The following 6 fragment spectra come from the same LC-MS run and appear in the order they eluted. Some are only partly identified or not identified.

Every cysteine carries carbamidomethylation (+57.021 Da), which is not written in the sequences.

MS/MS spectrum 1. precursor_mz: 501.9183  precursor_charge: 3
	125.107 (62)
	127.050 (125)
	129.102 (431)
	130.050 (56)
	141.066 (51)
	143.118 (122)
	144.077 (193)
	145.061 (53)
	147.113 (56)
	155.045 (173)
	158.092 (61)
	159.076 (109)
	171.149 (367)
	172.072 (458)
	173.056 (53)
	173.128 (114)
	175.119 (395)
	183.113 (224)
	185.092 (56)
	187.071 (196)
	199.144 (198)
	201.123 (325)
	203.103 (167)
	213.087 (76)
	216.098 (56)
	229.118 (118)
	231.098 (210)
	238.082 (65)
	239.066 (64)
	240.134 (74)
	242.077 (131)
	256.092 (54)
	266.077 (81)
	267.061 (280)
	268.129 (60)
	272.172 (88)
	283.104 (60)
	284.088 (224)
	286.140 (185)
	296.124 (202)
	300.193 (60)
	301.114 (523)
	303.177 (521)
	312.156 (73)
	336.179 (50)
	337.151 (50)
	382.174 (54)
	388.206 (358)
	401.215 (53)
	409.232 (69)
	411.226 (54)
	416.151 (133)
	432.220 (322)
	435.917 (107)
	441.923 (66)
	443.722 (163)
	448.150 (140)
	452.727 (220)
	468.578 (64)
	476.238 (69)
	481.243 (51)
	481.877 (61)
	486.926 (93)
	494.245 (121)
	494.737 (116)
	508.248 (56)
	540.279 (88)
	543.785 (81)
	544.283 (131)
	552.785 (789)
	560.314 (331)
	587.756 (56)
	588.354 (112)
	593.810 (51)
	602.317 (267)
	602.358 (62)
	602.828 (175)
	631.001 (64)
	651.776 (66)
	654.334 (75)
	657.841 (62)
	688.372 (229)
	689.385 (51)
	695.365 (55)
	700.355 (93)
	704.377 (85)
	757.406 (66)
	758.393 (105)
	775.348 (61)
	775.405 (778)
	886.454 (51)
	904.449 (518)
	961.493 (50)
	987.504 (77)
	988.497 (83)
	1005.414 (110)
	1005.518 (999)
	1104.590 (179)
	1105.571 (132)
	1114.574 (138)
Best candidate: NGEVVTESQKEQR
Posterior probability: 99%
Next best: nothing close
Calculated mass: 1502.7325 Da; Protein's organism: Homo sapiens
Matched peaks: y9++ = 552.785; y6 = 775.405; b3 = 301.114; y2 = 303.177; y7 = 904.449; b2 = 172.072; y1 = 175.119; internal VV-CO = 171.149; y6++ = 388.206; y4 = 560.314; internal VT = 201.123; y3 = 432.220; y10++ = 602.317; y5 = 688.372; b3-NH3 = 284.088; internal VT-H2O = 183.113; y7++ = 452.727; internal TE = 231.098; internal VV = 199.144; internal GE = 187.071; a2 = 144.077; internal GEV = 286.140; b2-NH3 = 155.045; internal TE-CO = 203.103; y7-H2O++ = 443.722; y8-H2O++ = 494.245; internal EV = 229.118; y8-NH3++ = 494.737; internal VT-CO = 173.128; internal GE-CO = 159.076; y9-H2O++ = 543.785; internal TE-H2O = 213.087; y11-H2O++ = 657.841; y1-NH3 = 158.092; internal GEV-H2O = 268.129; b3-H2O = 283.104; internal VVT = 300.193; internal SQ = 216.098; b4-H2O = 382.174; b5-H2O = 481.243; y10-NH3++ = 593.810; y5-NH3++ = 336.179

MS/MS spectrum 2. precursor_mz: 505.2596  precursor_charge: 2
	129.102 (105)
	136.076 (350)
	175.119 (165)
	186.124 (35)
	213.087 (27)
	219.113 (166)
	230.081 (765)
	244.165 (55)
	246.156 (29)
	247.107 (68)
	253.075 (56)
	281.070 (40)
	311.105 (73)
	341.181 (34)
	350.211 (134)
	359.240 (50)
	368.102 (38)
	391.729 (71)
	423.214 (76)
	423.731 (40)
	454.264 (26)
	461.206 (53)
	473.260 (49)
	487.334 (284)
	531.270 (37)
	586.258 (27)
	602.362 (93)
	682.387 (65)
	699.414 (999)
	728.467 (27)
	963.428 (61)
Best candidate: YM[+15.9949]PDKLAR
Posterior probability: 99%
Next best: nothing close
Calculated mass: 1008.5063 Da; Protein's organism: Homo sapiens
Matched peaks: y6 = 699.414; imm Y = 136.076; y4 = 487.334; y1 = 175.119; y6++ = 350.211; y5 = 602.362; b2 = 311.105; y7-CH4SO++ = 391.729; b2-CH4SO = 247.107; y6-NH3 = 682.387; y3 = 359.240; precursor-CH4SO++ = 473.260; y7++ = 423.731; internal PDK = 341.181; y2 = 246.156; internal PD = 213.087; internal PDKL = 454.264

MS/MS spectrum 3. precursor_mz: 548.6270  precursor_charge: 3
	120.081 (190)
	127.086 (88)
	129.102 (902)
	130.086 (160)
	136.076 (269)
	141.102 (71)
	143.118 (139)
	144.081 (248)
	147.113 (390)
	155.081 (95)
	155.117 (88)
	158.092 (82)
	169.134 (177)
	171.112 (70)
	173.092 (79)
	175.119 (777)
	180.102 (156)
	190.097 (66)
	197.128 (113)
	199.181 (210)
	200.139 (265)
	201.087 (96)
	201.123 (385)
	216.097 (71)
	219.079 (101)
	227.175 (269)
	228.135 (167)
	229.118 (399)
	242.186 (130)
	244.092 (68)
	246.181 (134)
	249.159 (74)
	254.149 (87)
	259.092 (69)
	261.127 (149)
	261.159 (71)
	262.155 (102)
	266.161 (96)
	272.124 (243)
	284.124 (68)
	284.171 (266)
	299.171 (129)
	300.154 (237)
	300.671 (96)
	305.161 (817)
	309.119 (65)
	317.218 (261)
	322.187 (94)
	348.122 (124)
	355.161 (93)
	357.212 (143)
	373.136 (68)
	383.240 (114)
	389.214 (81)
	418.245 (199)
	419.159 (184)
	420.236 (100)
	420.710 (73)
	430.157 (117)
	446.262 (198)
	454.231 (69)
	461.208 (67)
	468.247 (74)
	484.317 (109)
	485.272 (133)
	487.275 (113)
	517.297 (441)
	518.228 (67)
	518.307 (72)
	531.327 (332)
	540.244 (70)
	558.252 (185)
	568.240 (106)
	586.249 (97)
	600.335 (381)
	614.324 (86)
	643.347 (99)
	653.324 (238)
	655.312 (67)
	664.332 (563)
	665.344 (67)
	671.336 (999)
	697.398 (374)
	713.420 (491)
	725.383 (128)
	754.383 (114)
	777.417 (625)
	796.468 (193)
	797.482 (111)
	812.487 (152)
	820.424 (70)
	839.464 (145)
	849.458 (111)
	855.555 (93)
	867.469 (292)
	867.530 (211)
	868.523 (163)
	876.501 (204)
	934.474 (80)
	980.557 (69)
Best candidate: LKGGEEGPVLM[+15.9949]AEAVK
Posterior probability: 99%
Next best: nothing close
Calculated mass: 1642.8600 Da; Protein's organism: Homo sapiens
Matched peaks: b7 = 671.336; y1-H2O = 129.102; y7 = 777.417; y6 = 664.332; y7-CH4SO = 713.420; y5 = 517.297; y1 = 147.113; y6-CH4SO = 600.335; b9 = 867.469; y3 = 317.218; internal AEA = 272.124; b7-H2O = 653.324; internal EAV = 300.154; y4 = 446.262; internal M[+15.9949]AEA = 419.159; y1-NH3 = 130.086; y8-CH4SO = 812.487; a9 = 839.464; y7-CH4SO++ = 357.212; y2 = 246.181; b5 = 485.272; b2 = 242.186; internal M[+15.9949]AE = 348.122; y9++ = 487.275; b9-H2O = 849.458; internal GPV = 254.149; y7++ = 389.214; b5-NH3 = 468.247; b3-H2O++ = 141.102; internal GGEE = 373.136; internal GGE = 244.092; internal EGP = 284.124; internal LM[+15.9949]AE = 461.208

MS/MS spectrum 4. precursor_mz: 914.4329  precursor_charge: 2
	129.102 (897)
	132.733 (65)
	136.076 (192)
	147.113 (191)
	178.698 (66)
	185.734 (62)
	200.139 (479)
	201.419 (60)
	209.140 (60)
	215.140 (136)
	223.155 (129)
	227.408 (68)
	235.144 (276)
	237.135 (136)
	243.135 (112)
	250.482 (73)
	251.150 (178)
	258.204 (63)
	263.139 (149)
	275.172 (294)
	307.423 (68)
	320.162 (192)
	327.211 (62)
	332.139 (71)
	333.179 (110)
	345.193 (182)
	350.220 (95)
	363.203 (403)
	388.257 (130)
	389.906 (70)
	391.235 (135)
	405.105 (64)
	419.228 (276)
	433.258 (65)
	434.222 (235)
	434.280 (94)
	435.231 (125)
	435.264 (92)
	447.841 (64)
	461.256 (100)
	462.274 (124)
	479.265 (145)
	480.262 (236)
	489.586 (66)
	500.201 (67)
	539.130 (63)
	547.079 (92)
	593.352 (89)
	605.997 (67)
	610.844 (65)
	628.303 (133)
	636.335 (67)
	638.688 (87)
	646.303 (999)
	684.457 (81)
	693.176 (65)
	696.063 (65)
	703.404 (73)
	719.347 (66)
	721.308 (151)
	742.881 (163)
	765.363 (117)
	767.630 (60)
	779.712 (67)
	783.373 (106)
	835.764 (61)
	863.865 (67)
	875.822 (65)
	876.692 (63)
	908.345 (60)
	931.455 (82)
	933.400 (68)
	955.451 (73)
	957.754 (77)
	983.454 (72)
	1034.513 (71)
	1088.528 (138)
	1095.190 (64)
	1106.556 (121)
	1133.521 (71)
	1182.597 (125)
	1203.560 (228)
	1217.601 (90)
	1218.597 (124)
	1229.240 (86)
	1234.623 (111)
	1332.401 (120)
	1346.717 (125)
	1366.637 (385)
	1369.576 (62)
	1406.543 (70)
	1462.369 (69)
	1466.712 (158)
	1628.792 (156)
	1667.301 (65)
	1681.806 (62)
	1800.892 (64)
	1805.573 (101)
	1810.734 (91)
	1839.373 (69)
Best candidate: AKYVYDSAFHPDTGEK
Posterior probability: 99%
Next best: nothing close
Calculated mass: 1826.8475 Da; Protein's organism: Homo sapiens
Matched peaks: y6 = 646.303; y1-H2O = 129.102; b2 = 200.139; b3 = 363.203; y4 = 434.222; imm Y = 136.076; y1 = 147.113; b3-H2O = 345.193; internal KYV = 391.235; y6-H2O = 628.303; b4 = 462.274; y7-H2O = 765.363; y3 = 333.179; y7 = 783.373; a4 = 434.280; y9-H2O = 983.454; internal PDTGE = 500.201

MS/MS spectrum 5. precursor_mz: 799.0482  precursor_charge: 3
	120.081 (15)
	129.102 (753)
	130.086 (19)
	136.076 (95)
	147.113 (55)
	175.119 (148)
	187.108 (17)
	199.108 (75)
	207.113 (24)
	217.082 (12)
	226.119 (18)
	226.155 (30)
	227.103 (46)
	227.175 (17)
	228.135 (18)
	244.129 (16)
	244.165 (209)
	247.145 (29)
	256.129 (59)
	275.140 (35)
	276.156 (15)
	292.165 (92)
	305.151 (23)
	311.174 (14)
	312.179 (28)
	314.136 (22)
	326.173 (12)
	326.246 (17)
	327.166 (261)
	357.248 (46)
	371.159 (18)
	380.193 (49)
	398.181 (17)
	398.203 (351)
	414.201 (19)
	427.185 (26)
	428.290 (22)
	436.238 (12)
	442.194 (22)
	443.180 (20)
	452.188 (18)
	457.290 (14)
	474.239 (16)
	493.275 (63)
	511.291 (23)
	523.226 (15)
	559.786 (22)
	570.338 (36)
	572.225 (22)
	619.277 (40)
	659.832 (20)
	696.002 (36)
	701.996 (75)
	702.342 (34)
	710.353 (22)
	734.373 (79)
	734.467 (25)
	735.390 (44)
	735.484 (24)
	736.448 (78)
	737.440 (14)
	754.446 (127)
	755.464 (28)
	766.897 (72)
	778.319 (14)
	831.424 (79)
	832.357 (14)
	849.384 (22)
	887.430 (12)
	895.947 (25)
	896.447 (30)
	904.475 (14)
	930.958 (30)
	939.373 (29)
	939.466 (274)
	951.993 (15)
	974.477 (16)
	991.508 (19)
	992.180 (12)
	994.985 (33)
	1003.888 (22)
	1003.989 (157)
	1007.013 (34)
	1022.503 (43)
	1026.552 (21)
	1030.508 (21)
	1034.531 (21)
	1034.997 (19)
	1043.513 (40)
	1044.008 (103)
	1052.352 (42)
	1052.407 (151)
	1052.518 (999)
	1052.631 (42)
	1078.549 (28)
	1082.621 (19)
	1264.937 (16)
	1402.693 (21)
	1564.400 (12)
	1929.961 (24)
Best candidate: YKPESEELTAERITEFCHR
Posterior probability: 90%
Next best: nothing close
Calculated mass: 2394.1274 Da; Protein's organism: Homo sapiens
Matched peaks: y17++ = 1052.518; y15++ = 939.466; y16++ = 1003.989; y1 = 175.119; y17-NH3++ = 1044.008; imm Y = 136.076; b2 = 292.165; y13++ = 831.424; y12++ = 766.897; y17-H2O++ = 1043.513; y4 = 619.277; b2-NH3 = 275.140; y16-H2O++ = 994.985; y14++ isotope = 896.447; y15-NH3++ = 930.958; y2 = 312.179; y14++ = 895.947; y8++ = 559.786; y11++ = 710.353; y6 = 849.384; y11-NH3 = 1402.693; y10++ = 659.832; imm F = 120.081; y6-NH3 = 832.357; y14-NH3++ = 887.430

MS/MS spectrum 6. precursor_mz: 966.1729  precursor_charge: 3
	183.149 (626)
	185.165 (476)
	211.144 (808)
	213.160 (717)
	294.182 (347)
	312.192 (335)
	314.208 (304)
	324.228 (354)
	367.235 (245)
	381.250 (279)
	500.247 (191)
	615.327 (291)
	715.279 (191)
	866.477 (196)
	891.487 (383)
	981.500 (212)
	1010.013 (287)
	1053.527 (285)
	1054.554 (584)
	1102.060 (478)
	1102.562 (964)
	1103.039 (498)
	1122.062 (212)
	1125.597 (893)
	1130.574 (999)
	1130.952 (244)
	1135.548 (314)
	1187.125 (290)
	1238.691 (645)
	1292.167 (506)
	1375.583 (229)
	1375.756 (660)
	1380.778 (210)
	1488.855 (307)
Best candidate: VLTPLLGPSGPSCELHLAYYLQSQPR
Posterior probability: 60%
Next best: nothing close
Matched peaks: y20++ = 1130.574; y19++ isotope = 1102.562; y9 = 1125.597; b2 = 213.160; y8 = 1054.554; y23++ = 1292.167; y19++ = 1102.060; a2 = 185.165; y7 = 891.487; b3 = 314.208; y5 = 615.327; y17++ = 1010.013; y18++ = 1053.527; y20-NH3++ = 1122.062; y16++ = 981.500

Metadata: Biological source: Homo sapiens. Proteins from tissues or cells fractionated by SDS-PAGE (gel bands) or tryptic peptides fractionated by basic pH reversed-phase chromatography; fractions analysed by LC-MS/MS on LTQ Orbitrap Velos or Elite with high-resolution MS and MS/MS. Sample details: clinical group: histologically normal; time: fetal; material: gut; extract: basic reversed-phase peptide fractionation; method: basic reversed-phase fractionation, LTQ Orbitrap Elite; fraction: 03. Protease for the digest: trypsin. Fragmentation was carried out by HCD.